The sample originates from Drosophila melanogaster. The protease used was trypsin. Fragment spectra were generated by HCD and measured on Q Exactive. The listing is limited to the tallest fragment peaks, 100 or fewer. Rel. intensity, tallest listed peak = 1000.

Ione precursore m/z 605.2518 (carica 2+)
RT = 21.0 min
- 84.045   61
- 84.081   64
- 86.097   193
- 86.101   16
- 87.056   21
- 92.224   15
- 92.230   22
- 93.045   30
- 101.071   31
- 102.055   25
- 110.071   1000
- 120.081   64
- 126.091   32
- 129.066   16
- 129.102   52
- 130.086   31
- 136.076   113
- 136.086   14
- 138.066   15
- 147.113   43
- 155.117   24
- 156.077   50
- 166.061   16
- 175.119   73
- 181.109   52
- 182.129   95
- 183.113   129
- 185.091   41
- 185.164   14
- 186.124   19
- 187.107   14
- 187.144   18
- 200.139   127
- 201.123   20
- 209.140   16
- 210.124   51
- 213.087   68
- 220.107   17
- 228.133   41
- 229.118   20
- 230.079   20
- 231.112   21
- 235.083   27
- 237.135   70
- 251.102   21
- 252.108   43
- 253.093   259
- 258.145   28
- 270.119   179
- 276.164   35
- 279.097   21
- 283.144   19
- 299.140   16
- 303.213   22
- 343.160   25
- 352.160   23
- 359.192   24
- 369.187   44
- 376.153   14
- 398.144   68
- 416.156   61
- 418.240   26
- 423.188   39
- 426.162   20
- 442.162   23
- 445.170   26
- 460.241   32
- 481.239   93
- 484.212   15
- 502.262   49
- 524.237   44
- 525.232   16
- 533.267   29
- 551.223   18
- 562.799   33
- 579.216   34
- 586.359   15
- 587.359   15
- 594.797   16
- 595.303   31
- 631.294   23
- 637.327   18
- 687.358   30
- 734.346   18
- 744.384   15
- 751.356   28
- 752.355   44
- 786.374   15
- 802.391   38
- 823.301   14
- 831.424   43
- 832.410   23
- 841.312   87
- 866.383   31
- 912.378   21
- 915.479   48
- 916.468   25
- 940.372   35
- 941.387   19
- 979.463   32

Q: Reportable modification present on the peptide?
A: None.

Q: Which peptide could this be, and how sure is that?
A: HDYYFDVHN
Estimated probability: 0.99

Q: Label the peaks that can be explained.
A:
* 270.12 = y2
* 369.19 = y3
* 484.21 = y4
* 253.09 = b2
* 416.16 = b3
* 579.22 = b4
* 841.31 = b6
* 940.37 = b7
* 252.11 = y2-H2O
* 352.16 = y3-NH3
* 235.08 = b2-H2O
* 398.14 = b3-H2O
* 823.30 = b6-H2O
* 551.22 = a4
* 209.14 = internal-VH-CO
* 237.14 = internal-VH
* 251.10 = internal-DY-CO
* 279.10 = internal-DY
* 426.16 = internal-YFD
* 442.16 = internal-DYY
* 525.23 = internal-YFDV
* 87.06 = imm. N
* 110.07 = imm. H
* 120.08 = imm. F
* 136.08 = imm. Y

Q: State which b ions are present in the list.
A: b2, b3, b4, b6 and b7.

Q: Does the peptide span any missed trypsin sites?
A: There are none.

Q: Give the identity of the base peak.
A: The annotation at m/z 110.071 is imm. H, which stands for the immonium ion of histidine.